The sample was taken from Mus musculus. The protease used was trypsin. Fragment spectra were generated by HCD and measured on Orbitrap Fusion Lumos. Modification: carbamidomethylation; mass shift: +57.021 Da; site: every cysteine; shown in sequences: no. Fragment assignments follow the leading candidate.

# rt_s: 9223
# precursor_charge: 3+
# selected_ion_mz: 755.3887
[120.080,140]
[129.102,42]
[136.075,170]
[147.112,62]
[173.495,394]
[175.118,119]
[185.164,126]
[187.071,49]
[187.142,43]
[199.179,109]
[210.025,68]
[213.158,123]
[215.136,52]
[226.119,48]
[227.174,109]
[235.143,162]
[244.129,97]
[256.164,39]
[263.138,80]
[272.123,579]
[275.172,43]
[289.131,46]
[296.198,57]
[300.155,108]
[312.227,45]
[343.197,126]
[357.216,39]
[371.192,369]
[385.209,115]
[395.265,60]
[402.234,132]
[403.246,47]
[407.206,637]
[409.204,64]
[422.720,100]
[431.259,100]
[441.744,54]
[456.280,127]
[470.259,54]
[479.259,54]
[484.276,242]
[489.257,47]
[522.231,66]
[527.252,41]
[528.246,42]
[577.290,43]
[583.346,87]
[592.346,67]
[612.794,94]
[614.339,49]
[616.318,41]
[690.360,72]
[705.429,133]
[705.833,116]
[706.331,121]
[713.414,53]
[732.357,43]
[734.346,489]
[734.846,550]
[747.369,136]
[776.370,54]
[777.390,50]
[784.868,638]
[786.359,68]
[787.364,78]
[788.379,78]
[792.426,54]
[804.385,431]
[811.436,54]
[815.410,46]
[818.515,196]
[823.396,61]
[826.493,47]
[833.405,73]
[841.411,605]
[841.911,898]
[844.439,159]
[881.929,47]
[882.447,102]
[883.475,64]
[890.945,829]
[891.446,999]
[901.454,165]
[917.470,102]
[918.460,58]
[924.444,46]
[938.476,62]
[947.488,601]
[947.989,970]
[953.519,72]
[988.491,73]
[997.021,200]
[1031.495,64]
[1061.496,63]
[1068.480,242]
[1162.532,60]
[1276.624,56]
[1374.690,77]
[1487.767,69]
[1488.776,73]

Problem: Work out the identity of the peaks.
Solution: 175.118 y1, 407.206 y3, 522.231 y4, 1068.480 y10, 612.794 y11(2+), 705.833 y12(2+), 734.346 y13(2+), 784.868 y14(2+), 841.411 y15(2+), 890.945 y16(2+), 947.488 y17(2+), 997.021 y18(2+), 272.123 b3, 371.192 b4, 484.276 b5, 583.346 b6, 289.131 y2-17, 938.476 y17-18(2+), 244.129 a3, 343.197 a4, 456.280 a5, 312.227 internal-VVI, 120.080 imm. F, 706.331 y12(2+)+i, 734.846 y13(2+)+i, 841.911 y15(2+)+i, 891.446 y16(2+)+i, 947.989 y17(2+)+i

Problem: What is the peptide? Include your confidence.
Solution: GDVVIVLTGWRPGSGFTN(+0.98)TMR
Confidence: very strong

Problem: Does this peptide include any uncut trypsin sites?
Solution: Zero.

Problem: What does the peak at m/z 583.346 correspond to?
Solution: That's b6 at m/z 583.346, in other words the first 6 residues (GDVVIV), charge 1+.